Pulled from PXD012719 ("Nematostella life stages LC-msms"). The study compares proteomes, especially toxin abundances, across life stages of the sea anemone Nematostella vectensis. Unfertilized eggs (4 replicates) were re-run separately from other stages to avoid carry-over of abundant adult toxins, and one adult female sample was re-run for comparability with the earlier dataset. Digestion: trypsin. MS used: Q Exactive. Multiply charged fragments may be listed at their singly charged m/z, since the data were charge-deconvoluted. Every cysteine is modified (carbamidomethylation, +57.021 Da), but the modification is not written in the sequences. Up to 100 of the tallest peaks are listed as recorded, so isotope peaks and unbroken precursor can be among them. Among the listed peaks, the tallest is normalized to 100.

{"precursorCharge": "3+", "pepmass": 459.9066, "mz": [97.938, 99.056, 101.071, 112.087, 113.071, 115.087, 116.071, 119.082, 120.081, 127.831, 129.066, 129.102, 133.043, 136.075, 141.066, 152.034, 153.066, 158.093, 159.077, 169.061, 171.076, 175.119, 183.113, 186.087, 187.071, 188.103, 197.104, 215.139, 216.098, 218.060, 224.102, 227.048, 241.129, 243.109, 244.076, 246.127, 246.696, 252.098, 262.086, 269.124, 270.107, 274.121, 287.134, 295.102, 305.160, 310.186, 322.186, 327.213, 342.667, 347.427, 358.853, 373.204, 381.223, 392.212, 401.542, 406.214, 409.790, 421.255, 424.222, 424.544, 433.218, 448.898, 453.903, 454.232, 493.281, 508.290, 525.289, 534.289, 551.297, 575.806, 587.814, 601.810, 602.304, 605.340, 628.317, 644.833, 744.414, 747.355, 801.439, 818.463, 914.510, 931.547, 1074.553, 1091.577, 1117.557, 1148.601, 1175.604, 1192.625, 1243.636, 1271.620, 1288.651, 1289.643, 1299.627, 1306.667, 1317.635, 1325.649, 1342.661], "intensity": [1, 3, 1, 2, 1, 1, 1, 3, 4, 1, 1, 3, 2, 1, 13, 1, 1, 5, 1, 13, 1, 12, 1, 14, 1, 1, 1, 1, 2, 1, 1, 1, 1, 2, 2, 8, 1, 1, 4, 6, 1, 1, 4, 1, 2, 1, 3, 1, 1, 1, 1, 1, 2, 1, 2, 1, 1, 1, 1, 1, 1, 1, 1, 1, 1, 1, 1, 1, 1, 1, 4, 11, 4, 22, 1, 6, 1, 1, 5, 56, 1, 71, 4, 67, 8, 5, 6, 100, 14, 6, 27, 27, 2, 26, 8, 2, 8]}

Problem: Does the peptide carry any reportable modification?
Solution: No modification to report.

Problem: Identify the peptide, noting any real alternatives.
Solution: ANTCLGRPSVFR
Reliability: 99%

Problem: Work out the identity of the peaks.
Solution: R-NH3 immonium 112.087 | F immonium 120.081 | C(cam) immonium 133.043 | a2 158.093 | b2-NH3 169.061 | y1 175.119 | b2 186.087 | int. NT-CO 188.103 | int. NT 216.098 | int. TC-H2O 244.076 | int. CL-CO 246.127 | int. TC 262.086 | b3-H2O 269.124 | b3-NH3 270.107 | int. CL 274.121 | b3 287.134 | y2-NH3 305.160 | y2 322.186 | int. LGR 327.213 | y6^2 381.223 | y3 421.255 | precursor-H2O^3 453.903 | y4 508.290 | y10-H2O^2 587.814 | y5 605.340 | y11-H2O^2 644.833 | y6-NH3 744.414 | y7-NH3 801.439 | y7 818.463 | y8 931.547 | y9-NH3 1074.553 | y9 1091.577 | y10-NH3 1175.604 | y10 1192.625 | y11-H2O 1288.651 | y11-NH3 1289.643 | y11 1306.667

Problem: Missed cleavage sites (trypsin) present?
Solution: No missed cleavages.